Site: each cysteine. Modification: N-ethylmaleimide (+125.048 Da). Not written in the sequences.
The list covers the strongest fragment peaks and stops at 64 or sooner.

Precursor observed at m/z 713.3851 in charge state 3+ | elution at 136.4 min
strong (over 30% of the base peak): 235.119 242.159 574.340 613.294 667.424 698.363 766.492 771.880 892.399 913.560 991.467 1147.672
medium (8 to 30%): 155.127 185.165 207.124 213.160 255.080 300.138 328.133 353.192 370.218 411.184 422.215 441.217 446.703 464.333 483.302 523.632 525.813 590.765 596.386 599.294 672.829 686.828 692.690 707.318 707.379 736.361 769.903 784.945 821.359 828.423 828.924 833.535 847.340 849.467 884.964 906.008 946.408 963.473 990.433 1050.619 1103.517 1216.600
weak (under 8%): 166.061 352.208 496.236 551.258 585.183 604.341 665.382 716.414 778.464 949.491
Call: CVIEHNAVPHFVALLQSK[Label:13C(6)15N(2)] (confidence 0.99)
Formula: C91[13C]6H152N24[15N]2O26S
Monoisotopic mass: 2137.1234 Da
Explained intensity: 79%
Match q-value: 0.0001
Taxon: Drosophila melanogaster
Precursor neutral mass: 2137.133 Da
Residues the ladder does not order: C1-V2
Peak assignments:
* 155.127 = y(1)
* 185.165 = int(VI-28)
* 207.124 = int(PH-28)
* 213.160 = int(VI)
* 235.119 = int(PH)
* 242.159 = y(2)
* 300.138 = a(2)
* 328.133 = b(2)
* 352.208 = y(3)-18
* 353.192 = y(3)-17
* 370.218 = y(3)
* 411.184 = b(6)^2+
* 422.215 = int(HNAV)
* 441.217 = b(3)
* 446.703 = b(7)^2+
* 483.302 = y(4)
* 496.236 = b(8)^2+
* 525.813 = y(9)^2+
* 574.340 = y(10)^2+
* 596.386 = y(5)
* 604.341 = y(16)^3+
* 613.294 = b(10)^2+
* 665.382 = int(PHFVAL)
* 667.424 = y(6)
* 686.828 = b(11)^2+
* 707.318 = b(5)
* 707.379 = parent-18^3+
* 716.414 = y(13)^2+
* 736.361 = b(12)^2+
* 766.492 = y(7)
* 771.880 = b(13)^2+
* 784.945 = y(14)^2+
* 821.359 = b(6)
* 828.423 = b(14)^2+
* 828.924 = b(14)^2+ isotope
* 849.467 = y(15)^2+
* 884.964 = b(15)^2+
* 892.399 = b(7)
* 906.008 = y(16)^2+
* 913.560 = y(8)
* 963.473 = a(8)
* 991.467 = b(8)
* 1050.619 = y(9)
* 1147.672 = y(10)

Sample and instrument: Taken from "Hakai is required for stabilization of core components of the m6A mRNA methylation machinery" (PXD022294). Sample source (organism): Drosophila melanogaster. The sample: strain: S2R+; material: cells; silac mix: Hakai knockdown (heavy) vs lacZ control knockdown (light), forward. Proteins were subjected to digestion with trypsin. Mass spectrometer Q Exactive Plus, fragmentation HCD.